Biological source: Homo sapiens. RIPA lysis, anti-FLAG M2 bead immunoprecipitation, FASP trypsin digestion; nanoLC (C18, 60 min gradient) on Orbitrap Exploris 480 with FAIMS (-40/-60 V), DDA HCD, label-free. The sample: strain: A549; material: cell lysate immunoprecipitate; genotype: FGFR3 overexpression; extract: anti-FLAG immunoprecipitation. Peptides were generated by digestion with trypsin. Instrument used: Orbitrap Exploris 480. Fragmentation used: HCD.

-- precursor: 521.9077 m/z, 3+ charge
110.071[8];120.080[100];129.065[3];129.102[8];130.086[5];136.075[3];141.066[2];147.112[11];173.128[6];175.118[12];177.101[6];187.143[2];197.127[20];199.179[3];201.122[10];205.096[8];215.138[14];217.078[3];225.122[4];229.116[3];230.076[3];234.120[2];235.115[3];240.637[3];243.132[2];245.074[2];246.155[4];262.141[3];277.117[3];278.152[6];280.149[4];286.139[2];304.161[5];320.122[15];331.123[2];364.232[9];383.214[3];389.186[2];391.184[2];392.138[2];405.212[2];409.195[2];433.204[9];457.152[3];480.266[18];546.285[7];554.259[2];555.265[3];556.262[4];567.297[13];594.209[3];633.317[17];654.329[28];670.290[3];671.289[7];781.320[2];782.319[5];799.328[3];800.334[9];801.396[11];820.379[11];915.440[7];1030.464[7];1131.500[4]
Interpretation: FGDLTDNFSSPHAR
Conf.: almost certain
PTMs: none
Elemental formula: C68H98N20O23
Precursor error: -6.4 ppm
Share of listed intensity explained: 64%
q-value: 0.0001
Fragment assignments:
120.080  imm F
654.329  y6
197.127  int LT-H2O
480.266  y4
320.122  b3
215.138  int LT
567.297  y5
175.118  y1
801.396  y7
201.122  int DL-CO
433.204  b4
110.071  imm H
205.096  b2
915.440  y8
1030.464  y9
177.101  a2
246.155  y2
240.637  y4++
383.214  y3
230.076  int DN
229.116  int DL
187.143  int LT-CO
331.123  int TDN
405.212  a4
286.139  int GDL
Probable co-eluting peptide: LIHPDEDISLEER/3 at m/z 522.60, with y2 304.161, b3 364.232, y4 546.285, y5 633.317, b7 820.379